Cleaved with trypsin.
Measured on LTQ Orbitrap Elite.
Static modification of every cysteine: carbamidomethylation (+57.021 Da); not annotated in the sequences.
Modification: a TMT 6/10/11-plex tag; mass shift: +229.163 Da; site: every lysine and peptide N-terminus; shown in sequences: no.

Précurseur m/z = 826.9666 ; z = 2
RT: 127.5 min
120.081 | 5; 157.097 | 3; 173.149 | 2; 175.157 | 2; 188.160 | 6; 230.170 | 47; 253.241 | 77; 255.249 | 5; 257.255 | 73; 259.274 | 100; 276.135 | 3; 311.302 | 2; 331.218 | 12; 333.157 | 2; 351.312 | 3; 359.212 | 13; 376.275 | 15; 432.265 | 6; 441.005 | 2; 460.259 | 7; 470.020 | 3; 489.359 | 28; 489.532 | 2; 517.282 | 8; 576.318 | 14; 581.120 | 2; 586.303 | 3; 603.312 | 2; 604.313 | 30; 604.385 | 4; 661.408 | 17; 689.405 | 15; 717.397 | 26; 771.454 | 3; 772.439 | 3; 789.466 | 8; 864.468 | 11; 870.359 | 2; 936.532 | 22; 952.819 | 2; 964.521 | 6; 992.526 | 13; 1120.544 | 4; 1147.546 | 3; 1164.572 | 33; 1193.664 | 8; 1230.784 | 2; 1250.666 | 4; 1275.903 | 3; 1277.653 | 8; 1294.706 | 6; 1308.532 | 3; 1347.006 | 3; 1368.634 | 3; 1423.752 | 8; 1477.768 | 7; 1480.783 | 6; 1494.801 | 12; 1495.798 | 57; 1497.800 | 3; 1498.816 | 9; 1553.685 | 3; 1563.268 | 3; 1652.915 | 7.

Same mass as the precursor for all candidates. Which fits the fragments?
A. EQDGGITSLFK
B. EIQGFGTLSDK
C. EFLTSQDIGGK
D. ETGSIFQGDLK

Candidate D, ETGSIFQGDLK. b and y ions with a match: 4 for A, 4 for B, 4 for C and 16 for D.

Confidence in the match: almost certain
Explained peaks: tag ion (230.170); b9 (1164.572); b4 (604.313); y2 (489.359); b5 (717.397); y6 (936.532); y4 (661.408); y1 (376.275); a5 (689.405); a4 (576.318); b7 (992.526); b1 (359.212); a1 (331.218); b6 (864.468); y5 (789.466); b3 (517.282); y9 (1193.664); b10 (1277.653); b2 (460.259); p (1652.915); a2 (432.265); imm F (120.081); y3 (604.385); y5-NH3 (772.439); b4-H2O (586.303); y5-H2O (771.454); b9-NH3 (1147.546); int. FQG (333.157)